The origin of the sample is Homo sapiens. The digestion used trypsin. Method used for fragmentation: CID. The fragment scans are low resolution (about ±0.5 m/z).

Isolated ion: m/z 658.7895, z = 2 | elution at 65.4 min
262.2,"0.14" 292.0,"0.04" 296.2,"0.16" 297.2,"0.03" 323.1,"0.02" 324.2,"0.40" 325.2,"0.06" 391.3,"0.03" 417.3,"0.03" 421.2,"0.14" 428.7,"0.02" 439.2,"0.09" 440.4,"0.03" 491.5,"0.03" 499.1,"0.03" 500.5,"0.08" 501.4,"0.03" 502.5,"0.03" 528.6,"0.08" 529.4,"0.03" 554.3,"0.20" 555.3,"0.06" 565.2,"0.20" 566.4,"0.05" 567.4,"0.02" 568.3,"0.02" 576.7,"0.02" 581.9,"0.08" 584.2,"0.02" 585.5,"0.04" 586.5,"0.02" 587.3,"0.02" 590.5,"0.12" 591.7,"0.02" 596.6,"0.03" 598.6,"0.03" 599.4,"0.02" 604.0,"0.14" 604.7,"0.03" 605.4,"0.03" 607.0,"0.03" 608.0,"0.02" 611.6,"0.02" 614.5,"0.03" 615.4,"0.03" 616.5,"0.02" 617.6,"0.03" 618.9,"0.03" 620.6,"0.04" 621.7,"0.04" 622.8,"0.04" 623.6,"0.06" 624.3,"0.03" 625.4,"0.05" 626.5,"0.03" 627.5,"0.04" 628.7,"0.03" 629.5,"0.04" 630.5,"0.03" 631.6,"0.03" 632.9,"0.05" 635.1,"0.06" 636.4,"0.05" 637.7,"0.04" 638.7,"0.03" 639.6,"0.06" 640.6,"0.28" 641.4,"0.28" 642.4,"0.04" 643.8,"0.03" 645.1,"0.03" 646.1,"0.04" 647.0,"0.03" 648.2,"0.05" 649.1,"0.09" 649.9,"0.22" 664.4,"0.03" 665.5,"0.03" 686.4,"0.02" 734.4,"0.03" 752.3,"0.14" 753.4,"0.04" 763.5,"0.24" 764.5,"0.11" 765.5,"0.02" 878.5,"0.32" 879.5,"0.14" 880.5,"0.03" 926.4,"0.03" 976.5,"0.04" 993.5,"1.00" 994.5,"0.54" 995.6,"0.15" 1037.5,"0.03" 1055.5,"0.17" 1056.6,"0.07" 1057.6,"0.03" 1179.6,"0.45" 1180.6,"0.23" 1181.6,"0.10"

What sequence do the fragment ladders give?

The precursor has m/z 658.7895 and charge 2+, which gives a neutral mass of 1315.564 Da.

The y series is read from the C-terminus and starts from water plus a proton (19.018):
y2 262.2: +243.2 = a gap that may be D + K/Q, or E + N, or G + W, or R + S (this step gives no order)
y3 391.3: +129.1 = E
y? 565.2: +173.9 = a gap consistent with S + S
y? 664.4: +99.2 = V
y? 763.5: +99.1 = V
y? 878.5: +115.0 = D
y? 993.5: +115.0 = D
y? 1179.6: +186.1 = W
Between the last y ion and the whole peptide (MH+): 137.0 = H

b series, N-terminal end first, starting from the mass of a proton (1.007):
b2 324.2: +323.2 = a gap that may be C(+57.02) + Y, or H + W (this step gives no order)
b3 439.2: +115.0 = D
b4 554.3: +115.1 = D
b6 752.3: +198.0 = a gap that may be P + T, or V + V (this step gives no order)
b? 926.4: +174.1 = a gap consistent with S + S
b? 1055.5: +129.1 = E
From the last b ion to the whole peptide (MH+ - H2O): 243.1 = a gap that may be D + K/Q, or E + N, or G + W, or R + S (this step gives no order)

The steps fix HWDDVV{174.1}E{243.2}, where a mass stands for residues that they leave open.

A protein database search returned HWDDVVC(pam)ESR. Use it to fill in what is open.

C(pam) weighs 174.046, for the gap of 174.1.
SR weighs 243.133, for the gap of 243.2.
Its calculated mass is 1315.562 Da, and the precursor gives 1315.564.

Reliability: strong
Assigned peaks:
m/z 262.2: y2
m/z 296.2: a2
m/z 324.2: b2
m/z 391.3: y3
m/z 421.2: b3-18
m/z 439.2: b3
m/z 440.4: b3+i
m/z 554.3: b4
m/z 555.3: b4+i
m/z 565.2: y4
m/z 566.4: y4+i
m/z 590.5: y9^2
m/z 649.9: prec-18^2
m/z 664.4: y5
m/z 734.4: b6-18
m/z 752.3: b6
m/z 753.4: b6+i
m/z 763.5: y6
m/z 764.5: y6+i
m/z 878.5: y7
m/z 879.5: y7+i
m/z 926.4: b7
m/z 993.5: y8
m/z 994.5: y8+i
m/z 1037.5: b8-18
m/z 1055.5: b8
m/z 1056.6: b8+i
m/z 1179.6: y9
m/z 1180.6: y9+i